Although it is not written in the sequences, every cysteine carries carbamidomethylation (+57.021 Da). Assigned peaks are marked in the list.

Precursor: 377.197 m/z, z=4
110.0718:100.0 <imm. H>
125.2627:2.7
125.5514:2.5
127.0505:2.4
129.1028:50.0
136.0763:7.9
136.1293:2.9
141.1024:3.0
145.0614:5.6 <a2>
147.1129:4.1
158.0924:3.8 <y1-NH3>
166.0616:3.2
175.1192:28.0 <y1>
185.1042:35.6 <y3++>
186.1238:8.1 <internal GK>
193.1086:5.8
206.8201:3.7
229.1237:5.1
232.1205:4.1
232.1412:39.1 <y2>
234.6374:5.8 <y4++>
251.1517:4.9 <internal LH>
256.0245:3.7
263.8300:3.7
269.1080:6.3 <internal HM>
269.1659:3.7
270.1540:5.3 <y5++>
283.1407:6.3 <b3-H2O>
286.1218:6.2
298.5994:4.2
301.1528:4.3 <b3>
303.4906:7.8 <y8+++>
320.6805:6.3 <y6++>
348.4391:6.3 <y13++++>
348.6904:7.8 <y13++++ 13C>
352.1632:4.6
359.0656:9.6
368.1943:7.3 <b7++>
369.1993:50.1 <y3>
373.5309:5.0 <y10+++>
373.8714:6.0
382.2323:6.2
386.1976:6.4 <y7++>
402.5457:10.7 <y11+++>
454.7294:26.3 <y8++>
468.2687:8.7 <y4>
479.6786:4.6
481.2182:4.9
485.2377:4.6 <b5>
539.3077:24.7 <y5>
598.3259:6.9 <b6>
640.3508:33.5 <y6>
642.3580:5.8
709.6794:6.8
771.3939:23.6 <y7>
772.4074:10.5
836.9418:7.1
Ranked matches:
1. DGKSPLHMTAVHGR, 99%
PTMs: none | Theoretical neutral mass: 1504.7569 Da | Intensity explained: 73% | Backbone bonds with an ion: 12 of 13 | Species: Homo sapiens | Neutral mass: 1504.759 Da | Residues whose order the peaks leave open: G2-K3

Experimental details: The sample analysed here came from Homo sapiens. Proteins were subjected to digestion with trypsin. Peptides were fragmented with HCD.